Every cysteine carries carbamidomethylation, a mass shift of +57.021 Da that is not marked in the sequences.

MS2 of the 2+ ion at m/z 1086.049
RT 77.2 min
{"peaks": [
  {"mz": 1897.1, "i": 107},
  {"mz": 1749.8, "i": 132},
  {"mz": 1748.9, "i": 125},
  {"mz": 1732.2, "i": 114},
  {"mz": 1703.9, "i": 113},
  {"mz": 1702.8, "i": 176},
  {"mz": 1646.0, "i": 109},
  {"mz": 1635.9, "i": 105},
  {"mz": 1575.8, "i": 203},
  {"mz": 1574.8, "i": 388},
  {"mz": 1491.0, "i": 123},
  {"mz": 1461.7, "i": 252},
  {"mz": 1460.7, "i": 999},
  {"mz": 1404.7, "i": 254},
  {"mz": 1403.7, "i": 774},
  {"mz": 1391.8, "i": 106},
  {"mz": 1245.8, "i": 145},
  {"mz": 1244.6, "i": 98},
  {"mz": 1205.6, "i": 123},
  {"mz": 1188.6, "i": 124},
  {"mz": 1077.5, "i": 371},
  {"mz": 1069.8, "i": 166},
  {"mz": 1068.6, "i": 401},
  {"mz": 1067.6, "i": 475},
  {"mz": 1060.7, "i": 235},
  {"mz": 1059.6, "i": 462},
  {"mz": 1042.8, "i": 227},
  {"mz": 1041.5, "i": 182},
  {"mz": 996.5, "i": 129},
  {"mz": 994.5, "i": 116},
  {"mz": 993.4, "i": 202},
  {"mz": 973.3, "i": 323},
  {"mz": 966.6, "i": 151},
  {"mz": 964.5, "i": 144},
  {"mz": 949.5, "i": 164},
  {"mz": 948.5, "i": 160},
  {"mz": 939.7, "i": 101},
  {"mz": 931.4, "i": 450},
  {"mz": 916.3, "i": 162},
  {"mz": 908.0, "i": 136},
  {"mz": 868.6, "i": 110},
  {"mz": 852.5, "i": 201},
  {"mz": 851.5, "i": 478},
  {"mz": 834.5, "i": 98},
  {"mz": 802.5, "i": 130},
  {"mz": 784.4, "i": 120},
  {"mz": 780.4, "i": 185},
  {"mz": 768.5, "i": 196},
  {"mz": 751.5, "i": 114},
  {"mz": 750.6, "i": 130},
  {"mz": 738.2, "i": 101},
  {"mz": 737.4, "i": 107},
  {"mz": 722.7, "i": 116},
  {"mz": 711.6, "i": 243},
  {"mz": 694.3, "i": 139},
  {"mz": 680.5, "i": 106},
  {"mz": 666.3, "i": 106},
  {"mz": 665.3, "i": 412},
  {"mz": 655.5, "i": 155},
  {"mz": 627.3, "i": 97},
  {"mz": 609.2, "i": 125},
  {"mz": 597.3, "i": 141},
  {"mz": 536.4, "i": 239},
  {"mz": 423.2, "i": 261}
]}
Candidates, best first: {"LIIEGANGPTQPEADEIFEK": "99%"}
Elemental formula: C96H151N23O34 | Backbone bonds with an ion: 11 of 19 | Neutral mass: 2170.083 Da | Order taken from the database: I3-E4, G5-A6, P9-T10, Q11-E13, F18-K20
Ion assignments:
y3 +FEK 423.2
y4 +I 536.4
y5 +E 665.3
y6 +D 780.4
y7 +A 851.5
y10 +QPE 1205.6
y12 +PT 1403.7
y13 +G 1460.7
y14 +N 1574.8
y16 +GA 1702.8
y18(2+) +IE 973.3
b6 597.3
b7 +N 711.6
b8 +G 768.5
b10 +PT 966.6
b14 1391.8
b16 +DE 1635.9
b17 +I 1748.9
y7-NH3 834.5
y10-NH3 1188.6
b7-NH3 694.3
b8-H2O 750.6
b10-H2O 948.5
b10-NH3 949.5
y5 13C 666.3
y7 13C 852.5
y12 13C 1404.7
y13 13C 1461.7
y14 13C 1575.8
y16 13C 1703.9
b17 13C 1749.8

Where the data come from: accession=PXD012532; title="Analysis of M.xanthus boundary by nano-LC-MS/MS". The biological source of the sample is Myxococcus xanthus DK 1622. Experimental condition: strain: DK1622; material: colony cells from interaction zone; medium: CTT agar (1.5%); pairing: wild type with wild type (non-boundary); genotype: wild type. The protease used was trypsin. The fragmentation method was CID, and the measurements were made on LTQ Orbitrap Velos. Fragment m/z values are accurate only to about 0.5.